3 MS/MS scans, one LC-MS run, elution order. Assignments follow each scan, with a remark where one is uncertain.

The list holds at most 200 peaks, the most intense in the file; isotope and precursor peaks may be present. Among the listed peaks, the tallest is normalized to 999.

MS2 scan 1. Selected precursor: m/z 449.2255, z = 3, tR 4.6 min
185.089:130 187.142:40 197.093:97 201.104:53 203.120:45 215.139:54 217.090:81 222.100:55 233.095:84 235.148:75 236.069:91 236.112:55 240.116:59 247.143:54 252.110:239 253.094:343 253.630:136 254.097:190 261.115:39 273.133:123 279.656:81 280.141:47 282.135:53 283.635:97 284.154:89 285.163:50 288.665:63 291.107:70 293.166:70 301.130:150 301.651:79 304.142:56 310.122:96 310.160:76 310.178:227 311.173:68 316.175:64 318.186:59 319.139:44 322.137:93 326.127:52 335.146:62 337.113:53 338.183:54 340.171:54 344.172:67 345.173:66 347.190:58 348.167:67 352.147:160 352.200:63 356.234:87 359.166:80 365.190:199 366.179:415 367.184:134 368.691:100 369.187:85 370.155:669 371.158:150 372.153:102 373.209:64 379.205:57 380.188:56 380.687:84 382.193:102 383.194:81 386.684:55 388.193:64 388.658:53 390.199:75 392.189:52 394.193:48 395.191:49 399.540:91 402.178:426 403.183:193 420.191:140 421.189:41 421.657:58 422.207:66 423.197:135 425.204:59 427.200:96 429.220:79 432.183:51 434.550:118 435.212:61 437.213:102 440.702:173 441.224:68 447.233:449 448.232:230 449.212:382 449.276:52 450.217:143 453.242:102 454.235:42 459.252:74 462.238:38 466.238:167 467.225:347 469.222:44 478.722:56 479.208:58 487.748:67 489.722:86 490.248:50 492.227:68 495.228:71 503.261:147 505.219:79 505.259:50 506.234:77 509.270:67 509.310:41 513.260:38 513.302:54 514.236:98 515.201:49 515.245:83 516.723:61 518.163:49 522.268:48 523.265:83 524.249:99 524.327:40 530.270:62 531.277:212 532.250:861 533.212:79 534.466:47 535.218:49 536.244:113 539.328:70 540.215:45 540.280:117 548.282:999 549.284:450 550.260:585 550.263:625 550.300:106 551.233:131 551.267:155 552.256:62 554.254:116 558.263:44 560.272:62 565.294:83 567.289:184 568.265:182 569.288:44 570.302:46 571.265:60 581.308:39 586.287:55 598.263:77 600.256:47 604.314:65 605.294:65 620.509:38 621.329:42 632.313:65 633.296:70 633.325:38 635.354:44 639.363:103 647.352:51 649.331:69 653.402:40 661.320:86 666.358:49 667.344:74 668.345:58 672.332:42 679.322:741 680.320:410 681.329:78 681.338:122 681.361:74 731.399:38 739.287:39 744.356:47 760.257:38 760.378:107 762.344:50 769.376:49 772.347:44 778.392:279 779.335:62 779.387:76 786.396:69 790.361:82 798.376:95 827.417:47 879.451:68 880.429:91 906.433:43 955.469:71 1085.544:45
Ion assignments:
y2 +YK 310.18
y3 +H 447.23
y4 +T 548.28
y5 +M 679.32
y5(2+) 340.17
y6 +V 778.39
y7 +T 879.45
b2 +N[Deamidated]H 253.09
b3 +I 366.18
b4 +T 467.23
b5 +T 568.27
b6 +V 667.34
b7 +M 798.38
y4-H2O 530.27
y5-H2O 661.32
y6-H2O 760.38
y6-H2O(2+) 380.69
b2-NH3 236.07
b3-H2O 348.17
b5-H2O 550.26
b6-H2O 649.33
a3 338.18
a5 540.28
internal MTH-H2O 352.15
internal HIT 352.20
internal MTH 370.16
internal THY 402.18
internal HITT 453.24
internal VMTH 469.22
b3 M+1 367.18
internal MTH M+1 371.16
internal THY M+1 403.18
y3 M+1 448.23
y4 M+1 549.28
b5-H2O M+1 551.27
b6 M+1 668.35
y5 M+1 680.32
y5 M+2 681.33
Interpretation: N[Deamidated]HITTVMTHYK - 0.98
Mass error: +3.7 ppm

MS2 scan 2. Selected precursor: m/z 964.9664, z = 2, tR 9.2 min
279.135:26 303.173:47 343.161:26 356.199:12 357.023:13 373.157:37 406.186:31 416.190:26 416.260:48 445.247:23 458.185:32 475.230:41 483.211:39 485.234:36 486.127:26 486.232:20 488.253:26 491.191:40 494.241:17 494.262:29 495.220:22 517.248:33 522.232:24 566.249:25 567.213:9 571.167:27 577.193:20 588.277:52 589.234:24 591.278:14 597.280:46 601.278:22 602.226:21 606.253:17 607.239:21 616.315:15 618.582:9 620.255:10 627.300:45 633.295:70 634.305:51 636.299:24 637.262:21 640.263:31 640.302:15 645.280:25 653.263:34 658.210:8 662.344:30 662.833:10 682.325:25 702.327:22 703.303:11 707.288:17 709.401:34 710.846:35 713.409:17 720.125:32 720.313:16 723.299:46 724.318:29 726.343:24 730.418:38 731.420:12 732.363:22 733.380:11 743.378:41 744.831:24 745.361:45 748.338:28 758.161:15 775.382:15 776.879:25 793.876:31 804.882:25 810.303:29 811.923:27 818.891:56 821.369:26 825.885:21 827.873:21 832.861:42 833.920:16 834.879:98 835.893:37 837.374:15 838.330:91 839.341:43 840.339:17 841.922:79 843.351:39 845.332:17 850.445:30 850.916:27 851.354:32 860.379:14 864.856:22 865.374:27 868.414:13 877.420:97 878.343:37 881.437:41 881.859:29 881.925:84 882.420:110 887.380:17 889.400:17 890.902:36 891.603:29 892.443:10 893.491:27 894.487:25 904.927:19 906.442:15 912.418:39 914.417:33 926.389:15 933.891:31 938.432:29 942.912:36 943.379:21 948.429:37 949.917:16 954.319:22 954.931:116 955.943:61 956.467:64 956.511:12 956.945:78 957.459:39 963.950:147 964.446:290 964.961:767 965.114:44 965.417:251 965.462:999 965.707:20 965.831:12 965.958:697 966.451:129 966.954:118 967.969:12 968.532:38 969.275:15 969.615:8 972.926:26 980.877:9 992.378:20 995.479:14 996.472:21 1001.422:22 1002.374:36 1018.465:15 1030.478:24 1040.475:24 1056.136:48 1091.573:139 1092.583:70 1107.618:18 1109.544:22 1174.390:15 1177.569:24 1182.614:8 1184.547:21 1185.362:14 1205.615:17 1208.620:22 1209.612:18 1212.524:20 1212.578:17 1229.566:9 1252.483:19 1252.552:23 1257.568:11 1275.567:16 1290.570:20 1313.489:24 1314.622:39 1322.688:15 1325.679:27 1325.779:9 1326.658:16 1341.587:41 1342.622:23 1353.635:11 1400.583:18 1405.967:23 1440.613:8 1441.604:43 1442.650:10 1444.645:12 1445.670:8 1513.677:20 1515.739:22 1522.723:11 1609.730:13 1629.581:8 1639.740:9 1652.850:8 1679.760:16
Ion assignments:
y2 +QR 303.17
y3 +L 416.26
y6 +NSI 730.42
y7 +Y 893.49
y9 +PT 1091.57
b4 522.23
b6 +NS 723.30
b7 +D 838.33
b12 1400.58
b13 +I 1513.68
b14-NH3 1609.73
a4 494.24
precursor(2+) 964.96
y6 M+1 731.42
y7 M+1 894.49
precursor(2+) M+1 965.46
precursor(2+) M+2 965.96
y9 M+1 1092.58
Interpretation: PFYNNSDPTYNSILQR - 0.70

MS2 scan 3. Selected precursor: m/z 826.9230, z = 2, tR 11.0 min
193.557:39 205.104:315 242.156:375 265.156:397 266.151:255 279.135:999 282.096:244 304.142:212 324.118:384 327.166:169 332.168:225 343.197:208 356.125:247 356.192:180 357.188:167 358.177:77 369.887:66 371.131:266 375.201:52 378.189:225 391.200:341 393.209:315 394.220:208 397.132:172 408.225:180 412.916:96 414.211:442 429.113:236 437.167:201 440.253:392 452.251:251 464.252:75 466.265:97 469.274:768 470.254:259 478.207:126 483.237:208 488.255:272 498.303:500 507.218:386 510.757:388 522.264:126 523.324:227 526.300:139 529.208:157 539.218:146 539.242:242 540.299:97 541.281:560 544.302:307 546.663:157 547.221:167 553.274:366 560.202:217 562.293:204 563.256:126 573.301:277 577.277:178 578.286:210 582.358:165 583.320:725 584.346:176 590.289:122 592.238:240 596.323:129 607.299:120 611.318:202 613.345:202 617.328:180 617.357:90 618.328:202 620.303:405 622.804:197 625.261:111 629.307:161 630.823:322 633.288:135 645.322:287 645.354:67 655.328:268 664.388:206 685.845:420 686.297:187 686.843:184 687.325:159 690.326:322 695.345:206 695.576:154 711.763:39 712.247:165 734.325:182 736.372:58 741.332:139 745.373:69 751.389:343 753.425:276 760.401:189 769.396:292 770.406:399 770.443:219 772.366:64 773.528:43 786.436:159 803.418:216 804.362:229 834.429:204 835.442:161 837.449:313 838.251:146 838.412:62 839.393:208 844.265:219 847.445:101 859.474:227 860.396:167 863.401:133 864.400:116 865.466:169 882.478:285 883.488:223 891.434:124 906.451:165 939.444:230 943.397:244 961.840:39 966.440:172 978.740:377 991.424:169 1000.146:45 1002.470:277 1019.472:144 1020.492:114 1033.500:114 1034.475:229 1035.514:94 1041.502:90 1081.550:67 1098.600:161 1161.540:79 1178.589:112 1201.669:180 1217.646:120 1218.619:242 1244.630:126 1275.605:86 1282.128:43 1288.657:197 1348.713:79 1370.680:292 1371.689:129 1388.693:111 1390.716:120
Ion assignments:
y2 +VF 265.16
y3 +Q 393.21
b4 356.19
b5 +L 469.27
b6 +G 526.30
b7 +G 583.32
b8 +W 769.40
b9 +I 882.48
b13 1388.69
y3-H2O 375.20
y4-NH3 539.24
b5-NH3 452.25
b8-H2O 751.39
b13-H2O 1370.68
a6 498.30
b9 M+1 883.49
b13-H2O M+1 1371.69
Interpretation: AGINLGGWISQYQVF - 0.99
Mass error: -2.7 ppm

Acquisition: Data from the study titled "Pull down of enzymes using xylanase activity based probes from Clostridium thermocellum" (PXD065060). The origin of the sample is Acetivibrio thermocellus DSM 2360. The sample: strain: DSM 2360; material: secretome; medium: MTC medium with cellobiose. Enzymatic digestion was performed using trypsin. Data were collected on timsTOF HT.